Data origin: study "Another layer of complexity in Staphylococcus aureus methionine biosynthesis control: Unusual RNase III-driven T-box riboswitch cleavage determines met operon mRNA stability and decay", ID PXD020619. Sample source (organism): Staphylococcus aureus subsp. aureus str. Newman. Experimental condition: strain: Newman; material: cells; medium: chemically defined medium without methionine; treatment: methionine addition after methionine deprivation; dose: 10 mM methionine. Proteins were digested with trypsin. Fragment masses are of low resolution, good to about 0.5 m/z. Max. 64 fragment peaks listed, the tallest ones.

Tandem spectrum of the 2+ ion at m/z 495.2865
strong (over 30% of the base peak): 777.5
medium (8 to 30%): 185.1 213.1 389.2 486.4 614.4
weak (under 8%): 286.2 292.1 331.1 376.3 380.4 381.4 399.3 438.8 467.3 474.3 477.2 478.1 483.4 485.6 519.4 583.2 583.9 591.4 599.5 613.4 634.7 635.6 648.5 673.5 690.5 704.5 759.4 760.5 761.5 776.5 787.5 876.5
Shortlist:
1. IVYQSLTR(+10) (99%)
Monoisotopic mass: 988.5581 Da; Matched intensity: 70%; Bonds covered: 6 of 7; Protein: 2,3-bisphosphoglycerate-independent phosphoglycerate mutase (gpmI, P64269); Protein positions: 74-81; Taxon: Staphylococcus aureus; Precursor neutral mass: 988.558 Da; Stretches of unproven order: Q4-S5
Fragment annotation:
185.1 → y1
286.2 → y2
399.3 → y3
614.4 → y5
777.5 → y6
389.2 → y6^2
876.5 → y7
213.1 → b2
376.3 → b3
704.5 → b6
760.5 → y6-17
380.4 → y6-18^2
787.5 → b7-18